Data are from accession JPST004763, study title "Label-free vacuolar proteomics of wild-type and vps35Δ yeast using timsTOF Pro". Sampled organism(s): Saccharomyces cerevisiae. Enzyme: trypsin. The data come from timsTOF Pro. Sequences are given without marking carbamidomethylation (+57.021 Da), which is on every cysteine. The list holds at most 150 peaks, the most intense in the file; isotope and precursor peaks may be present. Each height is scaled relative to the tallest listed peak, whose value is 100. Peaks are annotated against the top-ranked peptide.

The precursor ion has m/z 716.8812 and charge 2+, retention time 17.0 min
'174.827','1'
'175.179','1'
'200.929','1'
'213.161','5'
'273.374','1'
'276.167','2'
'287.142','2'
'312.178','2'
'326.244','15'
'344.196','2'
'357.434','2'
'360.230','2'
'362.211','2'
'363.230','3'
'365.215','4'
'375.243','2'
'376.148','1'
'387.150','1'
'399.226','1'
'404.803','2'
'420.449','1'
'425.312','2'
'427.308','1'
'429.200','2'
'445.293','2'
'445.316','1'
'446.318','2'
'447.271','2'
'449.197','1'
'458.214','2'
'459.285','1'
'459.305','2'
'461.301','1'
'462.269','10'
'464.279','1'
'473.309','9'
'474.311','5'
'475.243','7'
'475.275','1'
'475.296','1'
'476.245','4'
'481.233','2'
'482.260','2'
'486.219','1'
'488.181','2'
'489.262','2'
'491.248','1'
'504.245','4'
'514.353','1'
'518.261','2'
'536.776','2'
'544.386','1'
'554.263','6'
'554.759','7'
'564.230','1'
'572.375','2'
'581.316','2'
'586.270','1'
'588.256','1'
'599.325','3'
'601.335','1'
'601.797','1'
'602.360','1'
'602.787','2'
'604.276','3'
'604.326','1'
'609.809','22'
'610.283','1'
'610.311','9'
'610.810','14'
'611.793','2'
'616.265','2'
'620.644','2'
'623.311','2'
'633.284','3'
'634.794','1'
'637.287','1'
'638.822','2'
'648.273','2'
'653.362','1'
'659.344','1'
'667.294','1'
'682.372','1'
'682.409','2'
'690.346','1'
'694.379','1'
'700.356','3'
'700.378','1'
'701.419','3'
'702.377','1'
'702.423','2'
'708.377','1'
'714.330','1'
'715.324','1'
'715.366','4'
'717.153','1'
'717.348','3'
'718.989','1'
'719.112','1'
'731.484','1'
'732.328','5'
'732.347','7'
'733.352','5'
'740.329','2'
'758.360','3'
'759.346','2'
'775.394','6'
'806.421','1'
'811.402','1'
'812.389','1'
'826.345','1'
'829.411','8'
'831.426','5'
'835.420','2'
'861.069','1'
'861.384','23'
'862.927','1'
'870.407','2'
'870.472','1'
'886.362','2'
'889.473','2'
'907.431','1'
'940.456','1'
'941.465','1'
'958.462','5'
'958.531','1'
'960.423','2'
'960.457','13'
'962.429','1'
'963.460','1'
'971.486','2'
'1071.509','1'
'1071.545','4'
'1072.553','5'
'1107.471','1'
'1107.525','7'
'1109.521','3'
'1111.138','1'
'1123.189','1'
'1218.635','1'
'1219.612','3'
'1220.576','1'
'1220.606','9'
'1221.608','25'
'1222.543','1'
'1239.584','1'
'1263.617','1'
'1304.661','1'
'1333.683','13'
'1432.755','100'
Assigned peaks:
- y2 +HR, 312.178
- y3 +Y, 475.243
- y4 +E, 604.276
- y5 +Q, 732.347
- y6 +E, 861.384
- y7 +V, 960.457
- y8 +F, 1107.525
- y8++, 554.263
- y9 +L, 1220.606
- y10 +I, 1333.683
- b2 +VI, 213.161
- b3 +L, 326.244
- b4 +F, 473.309
- b5 +V, 572.375
- b6 +E, 701.419
- b8 +QE, 958.531
- y3-NH3, 458.214
- y4-H2O, 586.270
- y5-H2O, 714.330
- y9-H2O++, 601.797
- a4, 445.316
- a5, 544.386
- parent-NH3++, 708.377
- parent, 1432.755
- internal-LFV, 360.230
- internal-EQE, 387.150
- internal-VEQE, 486.219
- internal-FVEQ, 504.245
- b4 iso1, 474.311
- y3 iso1, 476.245
- y8++ iso1, 554.759
- b6 iso1, 702.423
- y5 iso1, 733.352
Peptide candidates: {"VILFVEQEYHR": "almost certain, 99%"}
Modified residues: none
Calculated mass: 1431.7510 Da
Precursor mass error: -2.2 ppm
Explained intensity: 49%
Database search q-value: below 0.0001
Observed mass: 1431.748 Da